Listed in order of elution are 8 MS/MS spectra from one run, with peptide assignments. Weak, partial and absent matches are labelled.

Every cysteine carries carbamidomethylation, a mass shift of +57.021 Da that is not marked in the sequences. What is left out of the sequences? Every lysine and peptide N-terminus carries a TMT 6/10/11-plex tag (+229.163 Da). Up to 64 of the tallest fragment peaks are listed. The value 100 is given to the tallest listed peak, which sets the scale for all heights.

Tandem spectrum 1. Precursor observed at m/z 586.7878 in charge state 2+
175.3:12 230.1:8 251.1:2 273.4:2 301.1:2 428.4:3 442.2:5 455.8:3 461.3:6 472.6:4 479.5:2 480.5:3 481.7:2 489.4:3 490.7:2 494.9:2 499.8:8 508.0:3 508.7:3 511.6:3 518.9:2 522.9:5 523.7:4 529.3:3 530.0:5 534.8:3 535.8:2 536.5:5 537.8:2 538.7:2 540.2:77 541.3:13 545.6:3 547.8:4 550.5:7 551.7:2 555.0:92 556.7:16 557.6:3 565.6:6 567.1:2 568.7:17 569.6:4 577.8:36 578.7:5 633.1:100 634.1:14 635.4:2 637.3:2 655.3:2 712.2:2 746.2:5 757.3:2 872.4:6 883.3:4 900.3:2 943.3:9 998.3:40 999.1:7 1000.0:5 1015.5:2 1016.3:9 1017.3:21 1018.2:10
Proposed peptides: {"ACGDIHDR": 0.99}
Neutral mass: 1171.561 Da
Ions assigned: 175.3 [y1], 301.1 [b1], 461.3 [b2], 499.8 [b7++], 540.2 [y4], 541.3 [y4 iso1], 577.8 [precursor-H2O++], 633.1 [b4], 634.1 [b4 iso1], 637.3 [y5-H2O], 655.3 [y5], 712.2 [y6], 746.2 [b5], 872.4 [y7], 883.3 [b6], 998.3 [b7]

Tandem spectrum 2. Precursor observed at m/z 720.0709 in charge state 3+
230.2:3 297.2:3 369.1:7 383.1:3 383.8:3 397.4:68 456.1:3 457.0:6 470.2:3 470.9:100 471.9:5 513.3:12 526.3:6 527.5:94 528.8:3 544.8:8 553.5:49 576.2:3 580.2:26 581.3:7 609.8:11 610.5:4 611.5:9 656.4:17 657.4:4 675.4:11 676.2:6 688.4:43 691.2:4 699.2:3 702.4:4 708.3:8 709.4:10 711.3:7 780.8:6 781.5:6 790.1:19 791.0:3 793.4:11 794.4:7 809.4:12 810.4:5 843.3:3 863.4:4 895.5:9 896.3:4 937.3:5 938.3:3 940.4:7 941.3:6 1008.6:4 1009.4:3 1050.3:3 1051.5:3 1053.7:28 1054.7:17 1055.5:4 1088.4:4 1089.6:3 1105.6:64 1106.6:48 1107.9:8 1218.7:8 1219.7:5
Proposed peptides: {"LIAEHFLPAQTQPNPPR": 0.99}
Neutral mass: 2157.191 Da
Ions assigned: 369.1 [y3], 397.4 [b5++], 470.9 [b6++], 527.5 [b3 or b7++], 544.8 [y14+++ or y10-NH3++], 553.5 [y10++], 580.2 [y5], 581.3 [y5 iso1], 609.8 [y11++], 611.5 [b9++], 656.4 [b4], 657.4 [b4 iso1], 675.4 [b10++], 708.3 [y6], 790.1 [b12++], 793.4 [b5], 794.4 [b5 iso1], 809.4 [y7], 810.4 [y7 iso1], 895.5 [b14++], 937.3 [y8], 938.3 [y8 iso1], 940.4 [b6], 1008.6 [y9], 1053.7 [b7], 1054.7 [b7 iso1], 1105.6 [y10], 1106.6 [y10 iso1], 1218.7 [y11], 1219.7 [y11 iso1]

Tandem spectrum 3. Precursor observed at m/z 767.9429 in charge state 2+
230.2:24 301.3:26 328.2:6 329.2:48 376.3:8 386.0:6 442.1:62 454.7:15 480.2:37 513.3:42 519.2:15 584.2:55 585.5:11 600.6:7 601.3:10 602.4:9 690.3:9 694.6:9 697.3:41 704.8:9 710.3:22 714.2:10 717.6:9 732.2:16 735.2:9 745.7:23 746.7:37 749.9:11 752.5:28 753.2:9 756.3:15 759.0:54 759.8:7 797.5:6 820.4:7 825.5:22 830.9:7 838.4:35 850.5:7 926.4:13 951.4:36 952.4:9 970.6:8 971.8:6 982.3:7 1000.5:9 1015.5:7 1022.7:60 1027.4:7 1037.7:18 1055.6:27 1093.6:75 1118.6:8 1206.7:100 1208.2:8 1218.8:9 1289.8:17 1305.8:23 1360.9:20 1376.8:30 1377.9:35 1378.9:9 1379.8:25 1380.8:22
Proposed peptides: {"VLAALQTEYAAR": 0.99}
Neutral mass: 1533.871 Da
Ions assigned: 301.3 [a1], 329.2 [b1], 442.1 [b2], 480.2 [y4], 513.3 [b3], 584.2 [b4], 697.3 [b5], 710.3 [y6], 759.0 [precursor-H2O++], 797.5 [a6], 820.4 [y7-H2O], 825.5 [b6], 838.4 [y7], 926.4 [b7], 951.4 [y8], 952.4 [y8 iso1], 1022.7 [y9], 1037.7 [b8-H2O], 1055.6 [b8], 1093.6 [y10], 1206.7 [y11], 1218.8 [b9], 1289.8 [b10], 1360.9 [b11]

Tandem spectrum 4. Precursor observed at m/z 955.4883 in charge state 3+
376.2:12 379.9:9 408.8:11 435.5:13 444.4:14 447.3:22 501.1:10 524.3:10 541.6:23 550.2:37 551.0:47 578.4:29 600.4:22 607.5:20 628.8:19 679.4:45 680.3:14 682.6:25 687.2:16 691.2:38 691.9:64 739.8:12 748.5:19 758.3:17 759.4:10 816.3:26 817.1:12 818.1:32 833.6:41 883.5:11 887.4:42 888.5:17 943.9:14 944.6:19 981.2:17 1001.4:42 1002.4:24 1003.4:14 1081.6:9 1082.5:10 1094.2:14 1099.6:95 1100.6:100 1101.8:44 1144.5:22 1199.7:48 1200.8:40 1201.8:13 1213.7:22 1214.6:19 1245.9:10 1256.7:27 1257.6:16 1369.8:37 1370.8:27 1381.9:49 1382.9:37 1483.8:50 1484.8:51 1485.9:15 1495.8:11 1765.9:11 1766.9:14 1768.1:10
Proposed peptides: {"MYYAENVVGLNPANPDAHTMAK": 0.99}
Neutral mass: 2863.443 Da
Ions assigned: 376.2 [y1], 379.9 [b4++], 408.8 [y5++], 444.4 [y6++ or b5++], 447.3 [y2], 524.3 [b2], 550.2 [y8++ or y14-H2O+++], 578.4 [y3], 607.5 [y9++], 679.4 [y4], 680.3 [y4 iso1], 682.6 [y11-H2O++], 687.2 [b3], 691.2 [y11++], 748.5 [y12++], 758.3 [b4], 759.4 [b4 iso1], 816.3 [y5], 833.6 [y14++], 887.4 [y6 or b5], 1001.4 [b6], 1081.6 [y8-H2O], 1082.5 [b7-H2O or y8-NH3], 1099.6 [y8], 1100.6 [b7], 1101.8 [b7 iso1], 1144.5 [b19++], 1199.7 [b8], 1200.8 [b8 iso1], 1213.7 [y9], 1214.6 [y9 iso1], 1256.7 [b9], 1257.6 [b9 iso1], 1369.8 [b10], 1370.8 [b10 iso1], 1381.9 [y11], 1382.9 [y11 iso1], 1483.8 [b11], 1484.8 [b11 iso1], 1495.8 [y12], 1765.9 [b14], 1766.9 [b14 iso1]

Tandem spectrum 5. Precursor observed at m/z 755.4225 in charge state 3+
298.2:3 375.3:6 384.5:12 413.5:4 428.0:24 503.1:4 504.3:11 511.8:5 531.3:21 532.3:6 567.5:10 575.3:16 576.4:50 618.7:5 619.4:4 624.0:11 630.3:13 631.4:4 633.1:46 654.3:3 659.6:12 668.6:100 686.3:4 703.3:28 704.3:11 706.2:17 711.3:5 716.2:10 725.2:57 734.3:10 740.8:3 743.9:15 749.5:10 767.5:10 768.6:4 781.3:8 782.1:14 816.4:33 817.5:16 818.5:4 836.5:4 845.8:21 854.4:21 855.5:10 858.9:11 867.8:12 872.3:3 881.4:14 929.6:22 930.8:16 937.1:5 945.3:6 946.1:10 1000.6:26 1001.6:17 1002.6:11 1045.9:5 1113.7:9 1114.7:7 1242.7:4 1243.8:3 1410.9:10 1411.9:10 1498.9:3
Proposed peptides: {"TAEVHSPAEIAILQAELSR": 0.99}
Neutral mass: 2263.246 Da
Ions assigned: 375.3 [y3], 384.5 [b5++], 428.0 [b6++], 504.3 [y4], 511.8 [b8++], 531.3 [b3], 532.3 [b3 iso1], 567.5 [b9-H2O++], 575.3 [y5], 576.4 [b9++], 624.0 [b10-H2O++], 630.3 [b4], 631.4 [b4 iso1], 633.1 [b10++], 659.6 [b11-H2O++], 668.6 [b11++], 686.3 [y6-NH3], 703.3 [y6], 704.3 [y6 iso1], 706.2 [y13++], 725.2 [b12++], 767.5 [b5], 768.6 [b5 iso1], 781.3 [b13++], 816.4 [y7], 817.5 [y7 iso1], 845.8 [b14++], 854.4 [b6], 855.5 [b6 iso1], 867.8 [y16++], 881.4 [b15++], 929.6 [y8], 1000.6 [y9], 1001.6 [y9 iso1], 1113.7 [y10], 1114.7 [y10 iso1], 1242.7 [y11], 1243.8 [y11 iso1], 1410.9 [y13], 1411.9 [y13 iso1]

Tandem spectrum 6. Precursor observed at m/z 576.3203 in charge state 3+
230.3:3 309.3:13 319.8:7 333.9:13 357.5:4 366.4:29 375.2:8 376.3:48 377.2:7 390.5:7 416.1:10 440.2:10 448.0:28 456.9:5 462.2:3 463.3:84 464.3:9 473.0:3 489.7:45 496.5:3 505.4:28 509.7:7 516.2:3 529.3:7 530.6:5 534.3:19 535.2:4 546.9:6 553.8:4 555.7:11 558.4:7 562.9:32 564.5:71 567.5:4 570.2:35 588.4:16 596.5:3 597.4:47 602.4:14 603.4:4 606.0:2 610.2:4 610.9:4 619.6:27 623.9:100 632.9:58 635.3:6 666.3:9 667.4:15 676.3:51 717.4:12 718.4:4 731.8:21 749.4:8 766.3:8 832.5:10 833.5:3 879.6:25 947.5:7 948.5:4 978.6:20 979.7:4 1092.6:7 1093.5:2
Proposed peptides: {"FMEELVNTASK": 0.99}
Neutral mass: 1725.939 Da
Ions assigned: 366.4 [y5-H2O++], 375.2 [y5++], 376.3 [y1], 440.2 [b5++], 463.3 [y2], 464.3 [y2 iso1], 489.7 [b6++], 516.2 [y3-H2O], 534.3 [y3], 535.2 [y3 iso1], 546.9 [b7++], 588.4 [b8-H2O++], 597.4 [b8++], 623.9 [b9-H2O++], 632.9 [b9++], 635.3 [y4], 676.3 [b10++ or y10++], 749.4 [y5], 766.3 [b4], 879.6 [b5], 978.6 [b6], 979.7 [b6 iso1], 1092.6 [b7], 1093.5 [b7 iso1]

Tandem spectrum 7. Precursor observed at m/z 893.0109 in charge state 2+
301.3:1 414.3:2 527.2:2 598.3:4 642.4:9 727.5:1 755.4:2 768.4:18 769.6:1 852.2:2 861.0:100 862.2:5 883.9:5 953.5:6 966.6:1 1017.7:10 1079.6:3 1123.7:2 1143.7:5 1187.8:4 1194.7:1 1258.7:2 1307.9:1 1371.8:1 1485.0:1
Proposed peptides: {"ALLDIM(+15.99)DGLPVNIR": 0.50, "AILDIM(+15.99)DGLPVNIR": 0.50}
The sequence fits with Ile and with Leu.
Neutral mass: 1784.007 Da
Ions assigned, assuming the first: 301.3 [b1], 414.3 [b2], 598.3 [y5], 642.4 [b4], 755.4 [b5], 768.4 [y7], 769.6 [y7 iso1], 883.9 [precursor-H2O++], 1017.7 [b7], 1143.7 [y10], 1187.8 [b9]

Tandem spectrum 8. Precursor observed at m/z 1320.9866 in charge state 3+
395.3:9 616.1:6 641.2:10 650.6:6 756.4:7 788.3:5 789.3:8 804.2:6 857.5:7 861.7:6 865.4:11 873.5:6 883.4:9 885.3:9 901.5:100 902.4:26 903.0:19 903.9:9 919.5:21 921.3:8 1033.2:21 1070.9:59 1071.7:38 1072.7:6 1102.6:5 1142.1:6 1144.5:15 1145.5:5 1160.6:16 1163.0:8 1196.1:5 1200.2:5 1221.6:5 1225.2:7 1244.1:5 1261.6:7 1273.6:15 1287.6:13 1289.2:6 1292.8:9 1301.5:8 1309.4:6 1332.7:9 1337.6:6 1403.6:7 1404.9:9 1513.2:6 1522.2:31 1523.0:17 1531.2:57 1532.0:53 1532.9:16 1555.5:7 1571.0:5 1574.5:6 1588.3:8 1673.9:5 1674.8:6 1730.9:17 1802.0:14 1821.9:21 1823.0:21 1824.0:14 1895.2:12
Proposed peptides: {"GTLDATIPDGMSGQTFPLEAPTEELQLDYVFGYR": 0.90}
Neutral mass: 3959.938 Da
Ions assigned: 395.3 [y3], 865.4 [y14++], 873.5 [a7], 883.4 [b7-H2O], 901.5 [b7], 919.5 [y7], 1070.9 [y18++], 1144.5 [y19++], 1160.6 [y9], 1273.6 [y10], 1522.2 [b27++], 1674.8 [b15], 1730.9 [y31++], 1821.9 [b16], 1823.0 [b16 iso1]

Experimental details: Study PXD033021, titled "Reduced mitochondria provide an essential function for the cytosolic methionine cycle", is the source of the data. The material is from Paratrimastix pyriformis. Recorded for this sample: material: cells; tmt channels: differential centrifugation subcellular fractions (LOPIT). For digestion, trypsin was used. Fragmentation was carried out by CID, with Orbitrap Fusion as the instrument. Low-resolution MS/MS; allow 0.5 m/z on fragment masses.